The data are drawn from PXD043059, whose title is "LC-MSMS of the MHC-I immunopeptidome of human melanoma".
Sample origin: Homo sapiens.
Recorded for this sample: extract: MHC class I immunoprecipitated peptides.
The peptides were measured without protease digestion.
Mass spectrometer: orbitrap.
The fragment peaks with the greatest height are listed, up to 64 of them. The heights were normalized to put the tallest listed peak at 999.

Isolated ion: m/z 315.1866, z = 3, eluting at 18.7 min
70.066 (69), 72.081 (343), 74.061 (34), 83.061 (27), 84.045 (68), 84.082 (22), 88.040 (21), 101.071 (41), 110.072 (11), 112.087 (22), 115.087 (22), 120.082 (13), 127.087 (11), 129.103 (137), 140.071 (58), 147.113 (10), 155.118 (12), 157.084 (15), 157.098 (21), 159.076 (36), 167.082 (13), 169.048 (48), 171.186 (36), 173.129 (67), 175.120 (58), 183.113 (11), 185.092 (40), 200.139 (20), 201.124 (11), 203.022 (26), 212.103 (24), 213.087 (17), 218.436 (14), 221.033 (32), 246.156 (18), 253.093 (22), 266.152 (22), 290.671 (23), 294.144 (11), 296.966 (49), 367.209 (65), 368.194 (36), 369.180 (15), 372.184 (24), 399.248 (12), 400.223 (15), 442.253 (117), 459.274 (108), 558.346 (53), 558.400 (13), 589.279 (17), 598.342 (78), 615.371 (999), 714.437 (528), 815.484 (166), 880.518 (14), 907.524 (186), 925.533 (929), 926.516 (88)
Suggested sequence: QTVGVGRAR (confidence 99%)
Chemical formula: C38H70N16O12
Mass error: +2.2 ppm
Backbone bonds with an ion: 7 of 8
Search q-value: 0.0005
Protein: Sorting nexin-12 (SNX12, Q9UMY4)
Residues: 38-46
Species: Homo sapiens
Order not fixed by the main ion series: G6-R7
Interpreted peaks: y6 at 615.37; y7 at 714.44; imm. V at 72.08; y8 at 815.48; internal VG-CO at 129.10; y4-NH3 at 442.25; y4 at 459.27; y6-NH3 at 598.34; imm. Q-NH3 at 84.05; internal TV-CO at 173.13; y1 at 175.12; y5 at 558.35; a1 at 101.07; b4-H2O at 368.19; imm. T at 74.06; b2-H2O at 212.10; imm. R-NH3 at 112.09; internal VG at 157.10; y2 at 246.16; b2-NH3 at 213.09; b4-NH3 at 369.18; internal TV at 201.12; internal TV-H2O at 183.11